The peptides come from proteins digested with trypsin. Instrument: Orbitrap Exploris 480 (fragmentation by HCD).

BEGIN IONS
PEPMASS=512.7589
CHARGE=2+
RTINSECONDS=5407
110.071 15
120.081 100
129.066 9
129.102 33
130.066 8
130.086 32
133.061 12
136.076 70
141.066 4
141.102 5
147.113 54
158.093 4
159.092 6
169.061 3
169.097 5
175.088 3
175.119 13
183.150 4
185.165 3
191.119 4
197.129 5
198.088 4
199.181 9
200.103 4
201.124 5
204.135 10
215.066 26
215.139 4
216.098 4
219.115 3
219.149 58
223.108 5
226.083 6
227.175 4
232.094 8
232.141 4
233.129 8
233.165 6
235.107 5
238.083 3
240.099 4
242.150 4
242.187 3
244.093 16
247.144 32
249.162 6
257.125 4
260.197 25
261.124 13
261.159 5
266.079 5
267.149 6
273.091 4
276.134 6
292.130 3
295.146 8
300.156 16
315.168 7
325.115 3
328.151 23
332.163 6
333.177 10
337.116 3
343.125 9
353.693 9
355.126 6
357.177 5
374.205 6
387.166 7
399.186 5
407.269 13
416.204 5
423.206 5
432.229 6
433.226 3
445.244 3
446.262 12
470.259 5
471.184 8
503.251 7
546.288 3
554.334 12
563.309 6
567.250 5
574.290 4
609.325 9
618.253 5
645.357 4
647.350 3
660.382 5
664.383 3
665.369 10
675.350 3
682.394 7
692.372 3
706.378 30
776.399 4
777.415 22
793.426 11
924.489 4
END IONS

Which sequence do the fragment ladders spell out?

The precursor sits at m/z 512.7589 with charge 2+, so the neutral mass is 1023.503 Da.

y ions: C-terminus first, starting mass water plus a proton (19.018):
y1 147.113: +128.095 = K
y2 260.197: +113.084 = L/I
y3 407.269: +147.072 = F
y4 554.334: +147.065 = F
y5 682.394: +128.060 = Q
MH+ minus the last y ion: 342.12 = residues not identified by this step

b series from the N-terminal end, starting value H+ (1.007):
b 215.066: +214.059 = residues not identified by this step
b 343.125: +128.059 = Q
b 471.184: +128.059 = Q
b 618.253: +147.069 = F
Beyond the last b ion, up to the whole peptide (MH+, less water): 388.25 = residues not identified by this step

Together the steps give [214.059 Da]QQFFLK, with each open stretch written as its mass. L is written for L/I.

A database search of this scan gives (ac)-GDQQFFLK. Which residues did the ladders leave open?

214.059: (ac)-GD, 214.059 by calculation
Whole peptide: calculated 1023.503 Da, measured 1023.503.

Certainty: 0.99
Ions assigned:
147.11: y1 +K
260.20: y2 +L
407.27: y3 +F
554.33: y4 +F
682.39: y5 +Q
215.07: b2 +(ac)-GD
343.13: b3 +Q
471.18: b4 +Q
618.25: b5 +F
129.10: y1-H2O
130.09: y1-NH3
242.19: y2-H2O
665.37: y5-NH3
793.43: y6-NH3
325.12: b3-H2O
423.21: internal QFF
120.08: imm(F)
Looks chimeric with: VFAPYLEGK, 2+, precursor 512.28. Ions: y2 204.14, b2 247.14, y3 333.18, y4 446.26, y5 609.33, y6 706.38, y7 777.42, y8 924.49